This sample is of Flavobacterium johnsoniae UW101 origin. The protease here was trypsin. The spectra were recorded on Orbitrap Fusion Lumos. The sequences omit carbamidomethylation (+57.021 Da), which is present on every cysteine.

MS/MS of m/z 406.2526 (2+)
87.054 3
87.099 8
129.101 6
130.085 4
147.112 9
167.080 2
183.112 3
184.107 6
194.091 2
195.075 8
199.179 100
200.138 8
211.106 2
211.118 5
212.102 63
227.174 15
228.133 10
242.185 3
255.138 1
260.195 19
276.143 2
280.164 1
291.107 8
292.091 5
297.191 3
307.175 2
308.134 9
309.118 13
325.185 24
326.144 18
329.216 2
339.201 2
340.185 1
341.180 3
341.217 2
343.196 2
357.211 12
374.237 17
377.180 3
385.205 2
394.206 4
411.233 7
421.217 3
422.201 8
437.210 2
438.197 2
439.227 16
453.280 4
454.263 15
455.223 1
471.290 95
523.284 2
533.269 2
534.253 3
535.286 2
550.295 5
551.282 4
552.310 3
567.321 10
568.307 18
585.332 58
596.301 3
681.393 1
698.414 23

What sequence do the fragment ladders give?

Taking the precursor at m/z 406.2526 with its charge of 2+, we get a neutral mass of 810.491 Da.

Starting from water plus a proton (19.018), the y series reads from the C-terminus:
y1 147.112: +128.094 = K
y2 260.195: +113.083 = L/I
y3 374.237: +114.042 = N
y4 471.290: +97.053 = P
y5 585.332: +114.042 = N
y6 698.414: +113.082 = L/I
Difference between MH+ and the last y ion: 113.08 = L/I

With a proton (1.007) as the starting point, the b ladder from the N-terminus reads:
b2 227.174: +226.167 = perhaps L/I + L/I
b3 341.217: +114.043 = N
b5 552.310: +211.093 = a gap consistent with N + P
Remaining mass between the last b ion and MH+ - H2O: 241.18 = a gap consistent with K + L/I

matched_peptide = IINPNLK; calculated_mass = 810.496 Da. Note that the steps do not separate L from I.

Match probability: 0.99
Peak assignments:
87.05	N immonium
129.10	y1-18
130.09	y1-17
147.11	y1
184.11	int NP-28
199.18	a2
200.14	int IN-28
212.10	int NP
227.17	b2
228.13	int IN
242.19	y2-18
260.20	y2
325.19	int INP
326.14	int NPN
341.22	b3
357.21	y3-17
374.24	y3
439.23	int INPN
453.28	y4-18
454.26	y4-17
471.29	y4
535.29	b5-17
552.31	b5
568.31	y5-17
585.33	y5
681.39	y6-17
698.41	y6